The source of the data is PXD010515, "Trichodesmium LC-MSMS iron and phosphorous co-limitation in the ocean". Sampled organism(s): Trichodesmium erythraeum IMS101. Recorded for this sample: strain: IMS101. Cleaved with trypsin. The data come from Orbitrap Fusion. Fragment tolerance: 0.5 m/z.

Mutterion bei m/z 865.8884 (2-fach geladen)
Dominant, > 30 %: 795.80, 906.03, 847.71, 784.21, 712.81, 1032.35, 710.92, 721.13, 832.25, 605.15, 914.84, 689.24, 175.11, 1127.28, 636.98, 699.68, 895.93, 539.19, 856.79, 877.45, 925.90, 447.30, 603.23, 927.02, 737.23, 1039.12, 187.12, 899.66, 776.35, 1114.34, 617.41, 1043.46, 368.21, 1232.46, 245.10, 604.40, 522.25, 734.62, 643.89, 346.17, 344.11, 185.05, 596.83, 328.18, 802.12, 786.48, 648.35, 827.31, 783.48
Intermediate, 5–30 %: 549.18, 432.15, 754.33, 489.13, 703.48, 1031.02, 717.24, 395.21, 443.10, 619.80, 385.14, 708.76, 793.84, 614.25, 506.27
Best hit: GM[+15.9949]GPFNSFTEAETQAK (confidence 0.90)
PTMs: oxidation on M2
Chemical formula: C74H111N19O27S
Calculated monoisotopic mass: 1729.7618 Da
Precursor mass error: +0.3 ppm
Matched intensity: 16%
Bonds covered: 5 of 15
Species: Trichodesmium erythraeum
Measured neutral mass: 1729.762 Da
Explained peaks:
689.24	b7-H2O
856.79	p-H2O^2+
877.45	y8
447.30	y4
603.23	b6-NH3
187.12	b2-H2O
776.35	y7
346.17	y3
328.18	y3-H2O
489.13	b5-NH3
506.27	b5